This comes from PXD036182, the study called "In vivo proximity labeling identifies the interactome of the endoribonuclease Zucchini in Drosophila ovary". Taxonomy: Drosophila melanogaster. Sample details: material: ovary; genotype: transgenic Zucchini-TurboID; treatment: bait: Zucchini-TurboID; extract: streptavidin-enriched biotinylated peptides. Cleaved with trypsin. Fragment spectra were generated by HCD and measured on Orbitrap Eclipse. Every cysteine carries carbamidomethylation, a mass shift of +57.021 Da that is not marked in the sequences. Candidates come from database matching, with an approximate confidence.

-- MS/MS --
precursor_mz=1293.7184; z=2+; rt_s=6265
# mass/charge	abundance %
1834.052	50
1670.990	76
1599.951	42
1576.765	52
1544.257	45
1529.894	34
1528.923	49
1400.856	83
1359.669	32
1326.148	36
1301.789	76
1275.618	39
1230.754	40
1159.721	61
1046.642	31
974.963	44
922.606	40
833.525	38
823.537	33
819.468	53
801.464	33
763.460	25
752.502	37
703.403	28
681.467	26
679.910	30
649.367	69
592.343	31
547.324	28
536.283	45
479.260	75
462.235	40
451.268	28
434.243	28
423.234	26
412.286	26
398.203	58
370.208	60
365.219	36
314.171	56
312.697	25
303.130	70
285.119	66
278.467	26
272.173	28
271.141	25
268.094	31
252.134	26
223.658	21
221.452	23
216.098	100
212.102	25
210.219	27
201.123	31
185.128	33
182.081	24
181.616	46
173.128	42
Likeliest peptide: GGPPGLGIGLKVLAAVGAAAYGVSQSLY, 0.99
Modified residues: none | Monoisotopic mass: 2585.4217 Da | Precursor mass error: +0.2 ppm | Intensity explained: 45% | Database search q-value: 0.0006 | Protein: Prohibitin (Phb2, A8DYI6) | Position in protein: 16-43
Ions assigned: y1+ at 182.081 | b3+ at 212.102 | internal-GPP at 252.134 | internal-GAAA at 271.141 | internal-SQS-H2O at 285.119 | internal-SQS at 303.130 | internal-PPGL at 365.219 | a6+ at 451.268 | b6+ at 479.260 | b7+ at 536.283 | b8+ at 649.367 | b10-H2O+ at 801.464 | b10+ at 819.468 | b12+ at 1046.642 | b13+ at 1159.721 | b14+ at 1230.754 | b15+ at 1301.789 | b16+ at 1400.856 | b18+ at 1528.923 | b19+ at 1599.951 | b20+ at 1670.990 | b21+ at 1834.052